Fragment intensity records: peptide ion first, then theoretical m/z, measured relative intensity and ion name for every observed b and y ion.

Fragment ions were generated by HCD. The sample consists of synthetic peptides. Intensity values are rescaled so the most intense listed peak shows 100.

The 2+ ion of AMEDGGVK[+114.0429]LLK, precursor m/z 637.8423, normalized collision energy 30
• 147.113 | 24.00 <y1>
• 203.085 | 56.98 <b2>
• 260.197 | 15.00 <y2>
• 332.127 | 10.00 <b3>
• 373.281 | 14.00 <y3>
• 386.258 | 2.00 <y6²⁺>
• 414.769 | 4.00 <y7²⁺>
• 447.154 | 5.00 <b4>
• 472.282 | 4.00 <y8²⁺>
• 536.803 | 12.00 <y9²⁺>
• 561.197 | 2.00 <b6>
• 602.324 | 18.99 <y10²⁺>
• 615.419 | 33.01 <y4>
• 660.266 | 3.00 <b7>
• 714.487 | 10.00 <y5>
• 771.509 | 18.01 <y6>
• 828.530 | 56.98 <y7>
• 902.404 | 3.00 <b8>
• 943.557 | 83.01 <y8>
• 1015.488 | 4.00 <b9>
• 1072.600 | 100.00 <y9>
• 1128.572 | 4.00 <b10>
• 1203.640 | 2.00 <y10>

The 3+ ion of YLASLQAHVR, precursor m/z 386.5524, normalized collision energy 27
• 175.119 | 21.00 <y1>
• 206.127 | 4.00 <y3²⁺>
• 241.645 | 2.00 <y4²⁺>
• 274.187 | 17.00 <y2>
• 277.155 | 21.00 <b2>
• 305.675 | 17.00 <y5²⁺>
• 362.217 | 42.99 <y6²⁺>
• 405.733 | 56.01 <y7²⁺>
• 411.246 | 39.99 <y3>
• 441.251 | 77.98 <y8²⁺>
• 482.283 | 100.00 <y4>
• 497.793 | 15.00 <y9²⁺>
• 610.342 | 85.01 <y5>
• 723.426 | 29.00 <y6>
• 810.458 | 30.00 <y7>
• 881.495 | 8.00 <y8>

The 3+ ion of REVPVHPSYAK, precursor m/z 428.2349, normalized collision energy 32
• 147.113 | 13.00 <y1>
• 218.150 | 10.00 <y2>
• 241.640 | 4.00 <b4²⁺>
• 283.153 | 13.00 <y5²⁺>
• 286.151 | 4.00 <b2>
• 351.682 | 7.00 <y6²⁺>
• 359.703 | 23.00 <b6²⁺>
• 381.213 | 11.00 <y3>
• 385.219 | 34.01 <b3>
• 408.230 | 2.00 <b7²⁺>
• 451.746 | 14.00 <b8²⁺>
• 468.245 | 16.00 <y4>
• 482.272 | 4.00 <b4>
• 533.277 | 5.00 <b9²⁺>
• 565.298 | 56.01 <y5>
• 568.796 | 4.00 <b10²⁺>
• 581.341 | 100.00 <b5>
• 702.357 | 4.00 <y6>
• 718.399 | 28.00 <b6>

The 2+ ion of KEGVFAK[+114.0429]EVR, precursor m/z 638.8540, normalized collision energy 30
• 175.119 | 17.00 <y1>
• 258.145 | 18.99 <b2>
• 274.187 | 23.00 <y2>
• 403.230 | 7.00 <y3>
• 414.235 | 12.00 <b4>
• 432.240 | 7.00 <y6²⁺>
• 561.303 | 7.00 <b5>
• 632.340 | 9.00 <b6>
• 645.368 | 18.99 <y4>
• 716.405 | 37.01 <y5>
• 863.473 | 87.01 <y6>
• 962.542 | 17.00 <y7>
• 1003.521 | 11.00 <b8>
• 1019.563 | 100.00 <y8>
• 1148.606 | 73.00 <y9>

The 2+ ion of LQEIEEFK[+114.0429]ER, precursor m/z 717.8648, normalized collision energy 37
• 175.119 | 24.00 <y1>
• 242.150 | 66.02 <b2>
• 304.162 | 11.00 <y2>
• 371.193 | 35.01 <b3>
• 546.299 | 18.99 <y3>
• 693.368 | 47.00 <y4>
• 822.410 | 50.98 <y5>
• 951.453 | 91.99 <y6>
• 1064.537 | 66.02 <y7>
• 1193.580 | 100.00 <y8>
• 1321.638 | 3.00 <y9>

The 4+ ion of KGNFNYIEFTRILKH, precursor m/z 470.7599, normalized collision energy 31
• 156.077 | 100.00 <y1>
• 281.143 | 2.00 <b5²⁺>
• 284.172 | 5.00 <y2>
• 300.167 | 9.00 <b3>
• 362.674 | 2.00 <b6²⁺>
• 384.248 | 3.00 <y6²⁺>
• 447.235 | 13.00 <b4>
• 457.782 | 13.00 <y7²⁺>
• 522.303 | 58.98 <y8²⁺>
• 561.278 | 20.00 <b5>
• 578.846 | 18.99 <y9²⁺>
• 660.377 | 4.00 <y10²⁺>
• 724.341 | 22.00 <b6>
• 767.489 | 2.00 <y6>
• 914.557 | 2.00 <y7>
• 1043.600 | 2.00 <y8>

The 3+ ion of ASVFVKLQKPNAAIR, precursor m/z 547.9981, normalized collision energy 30
• 159.076 | 44.90 <b2>
• 175.119 | 22.45 <y1>
• 258.145 | 26.54 <b3>
• 288.203 | 4.08 <y2>
• 321.190 | 85.69 <y6²⁺>
• 359.240 | 8.16 <y3>
• 385.238 | 22.45 <y7²⁺>
• 405.213 | 22.45 <b4>
• 430.277 | 12.24 <y4>
• 449.267 | 10.21 <y8²⁺>
• 504.282 | 6.12 <b5>
• 505.809 | 42.85 <y9²⁺>
• 544.320 | 18.37 <y5>
• 569.856 | 100.00 <y10²⁺>
• 619.391 | 61.23 <y11²⁺>
• 641.373 | 93.90 <y6>
• 642.377 | 28.56 <b12²⁺>
• 692.925 | 83.69 <y12²⁺>
• 742.459 | 26.54 <y13²⁺>
• 745.461 | 8.16 <b7>
• 769.468 | 14.28 <y7>
• 785.975 | 12.24 <y14²⁺>
• 873.519 | 4.08 <b8>
• 897.526 | 14.28 <y8>
• 1010.611 | 12.24 <y9>
• 1138.705 | 4.08 <y10>

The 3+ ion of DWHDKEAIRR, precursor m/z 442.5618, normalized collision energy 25
• 175.119 | 6.00 <y1>
• 258.174 | 13.00 <y4²⁺>
• 302.114 | 8.00 <b2>
• 322.696 | 1.00 <y5²⁺>
• 386.743 | 27.00 <y6²⁺>
• 439.172 | 8.00 <b3>
• 444.257 | 43.99 <y7²⁺>
• 512.786 | 100.00 <y8²⁺>
• 554.199 | 4.00 <b4>
• 576.283 | 3.00 <b9²⁺>
• 811.337 | 1.00 <b6>

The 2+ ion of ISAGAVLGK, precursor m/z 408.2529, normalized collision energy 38
• 147.113 | 21.00 <y1>
• 201.123 | 21.00 <b2>
• 204.134 | 77.00 <y2>
• 317.218 | 100.00 <y3>
• 329.182 | 2.00 <b4>
• 400.219 | 3.00 <b5>
• 416.287 | 25.00 <y4>
• 487.324 | 5.00 <y5>
• 499.287 | 4.00 <b6>
• 544.345 | 23.00 <y6>
• 615.382 | 18.01 <y7>
• 669.393 | 1.00 <b8>
• 702.414 | 27.00 <y8>

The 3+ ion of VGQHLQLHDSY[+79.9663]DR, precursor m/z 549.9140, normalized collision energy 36
• 157.097 | 12.00 <b2>
• 175.119 | 47.00 <y1>
• 285.156 | 5.00 <b3>
• 422.215 | 6.00 <b4>
• 436.650 | 50.00 <y6²⁺>
• 493.192 | 10.00 <y7²⁺>
• 533.176 | 10.00 <y3>
• 535.299 | 12.00 <b5>
• 557.222 | 4.00 <y8²⁺>
• 613.764 | 37.99 <y9²⁺>
• 620.208 | 68.99 <y4>
• 663.357 | 18.01 <b6>
• 682.293 | 46.00 <y10²⁺>
• 735.234 | 100.00 <y5>
• 774.833 | 20.00 <y12²⁺>
• 776.441 | 14.00 <b7>
• 872.293 | 52.00 <y6>
• 985.378 | 26.00 <y7>
• 1226.520 | 10.00 <y9>

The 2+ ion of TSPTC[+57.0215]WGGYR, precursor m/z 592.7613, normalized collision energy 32
• 175.119 | 10.00 <y1>
• 189.087 | 16.00 <b2>
• 338.182 | 2.00 <y2>
• 395.204 | 5.00 <y3>
• 399.671 | 4.00 <y6²⁺>
• 450.195 | 5.00 <y7²⁺>
• 452.225 | 28.00 <y4>
• 498.721 | 100.00 <y8²⁺>
• 542.237 | 5.00 <y9²⁺>
• 638.305 | 35.01 <y5>
• 798.335 | 56.01 <y6>
• 899.383 | 49.00 <y7>
• 996.436 | 56.01 <y8>
• 1083.468 | 1.00 <y9>

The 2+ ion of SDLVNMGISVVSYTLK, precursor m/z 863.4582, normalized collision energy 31
• 147.113 | 12.00 <y1>
• 203.066 | 14.00 <b2>
• 260.197 | 5.00 <y2>
• 316.150 | 100.00 <b3>
• 361.245 | 14.00 <y3>
• 415.219 | 18.99 <b4>
• 524.308 | 10.00 <y4>
• 529.262 | 11.00 <b5>
• 611.340 | 30.00 <y5>
• 660.302 | 14.00 <b6>
• 710.408 | 27.00 <y6>
• 717.324 | 6.00 <b7>
• 809.477 | 13.00 <y7>
• 830.408 | 2.00 <b8>
• 896.509 | 66.02 <y8>
• 1009.593 | 18.99 <y9>
• 1066.614 | 89.01 <y10>
• 1197.655 | 33.01 <y11>
• 1311.698 | 66.02 <y12>
• 1410.766 | 9.00 <y13>

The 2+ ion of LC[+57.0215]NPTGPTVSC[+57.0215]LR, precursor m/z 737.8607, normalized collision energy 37
• 175.119 | 10.00 <y1>
• 274.122 | 34.01 <b2>
• 288.203 | 3.00 <y2>
• 388.165 | 6.00 <b3>
• 416.721 | 6.00 <y7²⁺>
• 445.232 | 1.00 <y8²⁺>
• 448.234 | 5.00 <y3>
• 535.266 | 35.01 <y4>
• 544.282 | 6.00 <y10²⁺>
• 634.334 | 8.00 <y5>
• 735.382 | 8.00 <y6>
• 832.435 | 37.01 <y7>
• 889.456 | 60.99 <y8>
• 990.504 | 29.00 <y9>
• 1087.556 | 100.00 <y10>
• 1201.599 | 35.01 <y11>

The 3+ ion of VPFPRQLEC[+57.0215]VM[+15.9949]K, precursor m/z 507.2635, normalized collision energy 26
• 147.113 | 1.49 <y1>
• 197.128 | 8.96 <b2>
• 294.148 | 2.99 <y2>
• 344.197 | 2.99 <b3>
• 553.247 | 2.99 <y4>
• 564.287 | 2.99 <b9²⁺>
• 588.797 | 100.00 <y9²⁺>
• 662.331 | 59.69 <y10²⁺>
• 682.290 | 1.49 <y5>
• 710.857 | 97.01 <y11²⁺>